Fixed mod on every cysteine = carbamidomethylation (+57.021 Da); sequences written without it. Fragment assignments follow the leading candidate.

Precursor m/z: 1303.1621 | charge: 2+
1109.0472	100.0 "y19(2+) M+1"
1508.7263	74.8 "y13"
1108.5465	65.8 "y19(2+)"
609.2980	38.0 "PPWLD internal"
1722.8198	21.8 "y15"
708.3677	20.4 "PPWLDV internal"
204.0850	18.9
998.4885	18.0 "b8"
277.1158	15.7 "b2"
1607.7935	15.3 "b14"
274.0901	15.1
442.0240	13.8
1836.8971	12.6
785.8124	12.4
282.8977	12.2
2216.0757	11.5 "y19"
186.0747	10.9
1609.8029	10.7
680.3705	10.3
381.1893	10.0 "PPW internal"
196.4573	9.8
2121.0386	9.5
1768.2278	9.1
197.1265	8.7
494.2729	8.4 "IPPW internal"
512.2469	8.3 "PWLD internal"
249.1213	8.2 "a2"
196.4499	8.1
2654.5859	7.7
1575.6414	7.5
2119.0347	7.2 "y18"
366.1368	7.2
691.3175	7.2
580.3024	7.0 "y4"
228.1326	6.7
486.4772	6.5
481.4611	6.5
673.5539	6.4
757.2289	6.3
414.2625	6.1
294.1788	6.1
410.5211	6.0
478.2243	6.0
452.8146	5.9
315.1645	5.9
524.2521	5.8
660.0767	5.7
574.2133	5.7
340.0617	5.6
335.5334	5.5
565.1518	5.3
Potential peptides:
1. EFIPPWLDVPGQIDFAAEEYLR (0.90)
Modified residues: none
Calculated mass: 2604.2900 Da
Mass error: +7.5 ppm
Matched intensity: 59%
Backbone bonds with an ion: 8 of 21
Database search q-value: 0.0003
Protein: Cytosolic phospholipase A2 gamma-like (LOC115595921, A0A671V3Z8)
Protein positions: 282-303
Species: Sparus aurata
Observed mass: 2604.310 Da
Order not shown by the fragments: E1-F2, P5-L7, P10-D14, F15-E18, E19-R22

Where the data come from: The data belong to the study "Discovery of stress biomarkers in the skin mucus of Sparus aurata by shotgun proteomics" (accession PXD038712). Sample organism: Sparus aurata. Recorded for this sample: material: skin mucus; treatment: hypoxia. The digestion used trypsin. Tandem mass spectra were obtained on Q Exactive.